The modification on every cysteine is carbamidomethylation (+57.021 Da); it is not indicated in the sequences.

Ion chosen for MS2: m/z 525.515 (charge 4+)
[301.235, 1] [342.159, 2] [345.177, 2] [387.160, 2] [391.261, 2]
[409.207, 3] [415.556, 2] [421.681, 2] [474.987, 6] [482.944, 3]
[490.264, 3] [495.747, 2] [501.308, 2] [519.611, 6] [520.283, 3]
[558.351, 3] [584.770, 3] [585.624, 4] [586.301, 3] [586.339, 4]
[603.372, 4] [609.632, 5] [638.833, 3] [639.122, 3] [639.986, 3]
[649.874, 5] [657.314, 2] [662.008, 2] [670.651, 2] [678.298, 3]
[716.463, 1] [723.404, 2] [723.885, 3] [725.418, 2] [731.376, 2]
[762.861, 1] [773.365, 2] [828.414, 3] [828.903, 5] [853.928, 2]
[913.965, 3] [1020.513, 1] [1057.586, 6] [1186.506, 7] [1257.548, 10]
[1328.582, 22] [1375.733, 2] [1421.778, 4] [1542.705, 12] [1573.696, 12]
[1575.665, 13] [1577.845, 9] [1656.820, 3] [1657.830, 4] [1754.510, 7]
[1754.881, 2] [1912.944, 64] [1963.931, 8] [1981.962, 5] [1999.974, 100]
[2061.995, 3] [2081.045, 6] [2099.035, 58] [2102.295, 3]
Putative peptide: VSSAVLK[hydroxyisobutyryl]AAAHHYGAQCDK
Estimated probability: 90%
Mods: hydroxyisobutyrylation on K7; Formula: C90H143N27O29S; Monoisotopic mass: 2098.0266 Da; Cleavages seen: 9 of 18; Protein match: NADH dehydrogenase [ubiquinone] 1 alpha subcomplex subunit 8 (Ndufa8, Q9DCJ5); Protein positions: 20-38; Organism: Mus musculus; Measured neutral mass: 2098.031 Da
Fragment assignments:
[301.235, 1] [n/a] [342.159, 2] [n/a] [345.177, 2] [b4] [387.160, 2] [n/a] [391.261, 2] [n/a]
[409.207, 3] [n/a] [415.556, 2] [n/a] [421.681, 2] [n/a] [474.987, 6] [n/a] [482.944, 3] [n/a]
[490.264, 3] [n/a] [495.747, 2] [n/a] [501.308, 2] [n/a] [519.611, 6] [n/a] [520.283, 3] [n/a]
[558.351, 3] [n/a] [584.770, 3] [n/a] [585.624, 4] [y15^3] [586.301, 3] [n/a] [586.339, 4] [n/a]
[603.372, 4] [n/a] [609.632, 5] [n/a] [638.833, 3] [n/a] [639.122, 3] [n/a] [639.986, 3] [n/a]
[649.874, 5] [n/a] [657.314, 2] [n/a] [662.008, 2] [n/a] [670.651, 2] [n/a] [678.298, 3] [y6]
[716.463, 1] [n/a] [723.404, 2] [n/a] [723.885, 3] [n/a] [725.418, 2] [n/a] [731.376, 2] [b14-17^2]
[762.861, 1] [y13-18^2] [773.365, 2] [n/a] [828.414, 3] [y14^2] [828.903, 5] [n/a] [853.928, 2] [n/a]
[913.965, 3] [n/a] [1020.513, 1] [n/a] [1057.586, 6] [n/a] [1186.506, 7] [y10] [1257.548, 10] [y11]
[1328.582, 22] [y12] [1375.733, 2] [n/a] [1421.778, 4] [b13] [1542.705, 12] [y13] [1573.696, 12] [n/a]
[1575.665, 13] [n/a] [1577.845, 9] [n/a] [1656.820, 3] [n/a] [1657.830, 4] [n/a] [1754.510, 7] [n/a]
[1754.881, 2] [y15] [1912.944, 64] [y17] [1963.931, 8] [n/a] [1981.962, 5] [y18-18] [1999.974, 100] [y18]
[2061.995, 3] [n/a] [2081.045, 6] [n/a] [2099.035, 58] [prec] [2102.295, 3] [n/a]

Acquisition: Origin (species): Mus musculus. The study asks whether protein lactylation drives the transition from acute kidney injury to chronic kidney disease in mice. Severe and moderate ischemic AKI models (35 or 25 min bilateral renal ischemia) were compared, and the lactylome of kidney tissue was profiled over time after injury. Recorded for this sample: material: kidney. The protease used was trypsin. The spectra were recorded on timsTOF Pro. Fragments with a clear isotope pattern were recalculated as singly charged ions.